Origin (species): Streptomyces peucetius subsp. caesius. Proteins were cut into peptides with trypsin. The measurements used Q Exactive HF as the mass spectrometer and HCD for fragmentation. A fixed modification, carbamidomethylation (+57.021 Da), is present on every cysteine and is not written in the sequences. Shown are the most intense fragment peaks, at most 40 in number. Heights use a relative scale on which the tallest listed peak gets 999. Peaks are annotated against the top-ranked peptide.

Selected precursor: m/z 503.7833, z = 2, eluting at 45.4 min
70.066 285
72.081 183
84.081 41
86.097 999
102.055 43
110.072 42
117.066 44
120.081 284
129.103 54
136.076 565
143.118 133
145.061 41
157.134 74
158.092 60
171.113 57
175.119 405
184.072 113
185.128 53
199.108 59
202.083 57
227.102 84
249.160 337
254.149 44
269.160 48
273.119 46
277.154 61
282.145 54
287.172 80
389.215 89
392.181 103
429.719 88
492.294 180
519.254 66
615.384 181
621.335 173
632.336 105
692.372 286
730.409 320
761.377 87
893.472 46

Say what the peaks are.
y1 175.119; y3 389.215; y5 615.384; y6 730.409; y7 893.472; b2 277.154; b3 392.181; y1-NH3 158.092; y2-NH3 273.119; a2 249.160; immonium V 72.081; immonium L/I 86.097; immonium Y 136.076

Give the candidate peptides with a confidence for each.
- LYDLIVDR (0.99)

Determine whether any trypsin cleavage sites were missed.
Zero.

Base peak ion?
That's immonium L/I at m/z 86.097, in other words the immonium ion of leucine or isoleucine.

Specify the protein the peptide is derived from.
SurA N-terminal domain-containing protein (OGH68_14280, A0ABY6I6A4), residues 79 to 86.